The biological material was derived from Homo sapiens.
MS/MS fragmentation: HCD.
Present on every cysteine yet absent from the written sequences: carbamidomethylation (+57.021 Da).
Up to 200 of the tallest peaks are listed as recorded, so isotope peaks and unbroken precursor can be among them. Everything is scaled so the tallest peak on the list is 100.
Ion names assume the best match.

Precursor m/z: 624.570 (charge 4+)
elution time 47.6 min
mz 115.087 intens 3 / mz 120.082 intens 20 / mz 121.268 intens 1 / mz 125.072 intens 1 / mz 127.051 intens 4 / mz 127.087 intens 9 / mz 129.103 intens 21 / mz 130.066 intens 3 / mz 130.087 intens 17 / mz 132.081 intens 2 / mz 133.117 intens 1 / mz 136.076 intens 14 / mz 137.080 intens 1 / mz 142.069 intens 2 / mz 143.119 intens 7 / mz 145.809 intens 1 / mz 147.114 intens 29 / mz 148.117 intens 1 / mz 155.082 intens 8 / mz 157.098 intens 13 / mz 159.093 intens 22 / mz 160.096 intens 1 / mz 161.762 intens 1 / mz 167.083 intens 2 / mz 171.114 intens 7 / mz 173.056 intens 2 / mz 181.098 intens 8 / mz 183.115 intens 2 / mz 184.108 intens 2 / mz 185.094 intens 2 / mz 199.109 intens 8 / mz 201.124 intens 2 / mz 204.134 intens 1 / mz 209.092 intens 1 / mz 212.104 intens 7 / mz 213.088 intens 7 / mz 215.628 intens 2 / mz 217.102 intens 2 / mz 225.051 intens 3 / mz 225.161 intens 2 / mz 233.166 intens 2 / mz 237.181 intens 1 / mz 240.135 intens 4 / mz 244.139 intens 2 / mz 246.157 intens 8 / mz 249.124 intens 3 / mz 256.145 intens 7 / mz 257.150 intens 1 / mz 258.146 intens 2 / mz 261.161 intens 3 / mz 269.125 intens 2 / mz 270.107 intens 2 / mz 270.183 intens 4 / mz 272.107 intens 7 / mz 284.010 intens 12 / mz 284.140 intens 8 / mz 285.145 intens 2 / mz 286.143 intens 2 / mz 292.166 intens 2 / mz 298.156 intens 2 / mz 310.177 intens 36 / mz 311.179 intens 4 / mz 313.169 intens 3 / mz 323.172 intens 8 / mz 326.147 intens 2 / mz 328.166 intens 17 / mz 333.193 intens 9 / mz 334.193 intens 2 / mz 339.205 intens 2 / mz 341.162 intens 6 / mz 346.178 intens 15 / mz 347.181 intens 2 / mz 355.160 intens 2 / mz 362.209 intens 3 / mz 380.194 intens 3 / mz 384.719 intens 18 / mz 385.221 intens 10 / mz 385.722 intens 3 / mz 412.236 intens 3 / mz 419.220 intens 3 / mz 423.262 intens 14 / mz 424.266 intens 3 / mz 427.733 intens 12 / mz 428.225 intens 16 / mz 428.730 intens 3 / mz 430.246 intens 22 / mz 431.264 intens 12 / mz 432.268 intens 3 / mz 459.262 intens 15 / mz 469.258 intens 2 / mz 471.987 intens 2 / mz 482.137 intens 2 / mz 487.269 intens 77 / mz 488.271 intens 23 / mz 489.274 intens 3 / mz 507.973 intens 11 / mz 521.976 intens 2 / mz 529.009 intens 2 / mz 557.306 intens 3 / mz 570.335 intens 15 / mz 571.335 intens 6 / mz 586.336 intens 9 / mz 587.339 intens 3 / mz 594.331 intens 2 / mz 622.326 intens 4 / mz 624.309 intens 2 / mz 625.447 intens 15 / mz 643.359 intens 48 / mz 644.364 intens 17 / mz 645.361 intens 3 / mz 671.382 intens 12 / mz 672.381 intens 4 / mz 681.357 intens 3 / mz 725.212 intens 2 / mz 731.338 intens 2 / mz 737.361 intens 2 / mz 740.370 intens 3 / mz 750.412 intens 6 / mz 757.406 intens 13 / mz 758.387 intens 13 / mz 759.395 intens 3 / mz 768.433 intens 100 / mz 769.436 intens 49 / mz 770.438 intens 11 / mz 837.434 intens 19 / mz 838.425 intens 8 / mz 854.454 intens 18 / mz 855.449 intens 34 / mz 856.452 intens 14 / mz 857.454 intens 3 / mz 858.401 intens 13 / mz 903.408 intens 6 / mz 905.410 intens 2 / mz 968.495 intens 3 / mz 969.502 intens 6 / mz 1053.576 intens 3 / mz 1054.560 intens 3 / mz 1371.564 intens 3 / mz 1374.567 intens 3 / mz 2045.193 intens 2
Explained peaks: 127.087 b2-NH3++ | 129.103 y1-H2O | 130.087 y1-NH3 | 136.076 imm(Y) | 137.080 imm(Y) isotope | 147.114 y1 | 148.117 y1 isotope | 159.093 imm(W) | 160.096 imm(W) isotope | 184.108 b3-NH3++ | 215.628 y3++ | 244.139 y4++ | 269.125 internal-PNG | 286.143 internal-GDL | 326.147 internal-NPN | 328.166 internal-NGVG | 333.193 y2 | 334.193 y2 isotope | 341.162 internal-GPW | 412.236 y3-H2O | 419.220 y8-NH3++ | 427.733 y8++ | 430.246 y3 | 469.258 y4-H2O | 487.269 y4 | 488.271 y4 isotope | 489.274 y4 2nd isotope | 586.336 y5 | 587.339 y5 isotope | 643.359 y6 | 644.364 y6 isotope | 740.370 y7-NH3 | 757.406 y7 | 837.434 y8-NH3 | 854.454 y8 | 968.495 y9
Possible identities:
#1 LRNNYAPPRGDLCNPNGVGPWK (highly likely)
Mods: only the fixed ones; Molecular formula: C109H167N35O31S; Calculated monoisotopic mass: 2494.2288 Da; Intensity explained: 37%; Bond coverage: 9 of 21; From protein: Phenylethanolamine N-methyltransferase (PNMT, P11086); Order taken from the database: L1-C13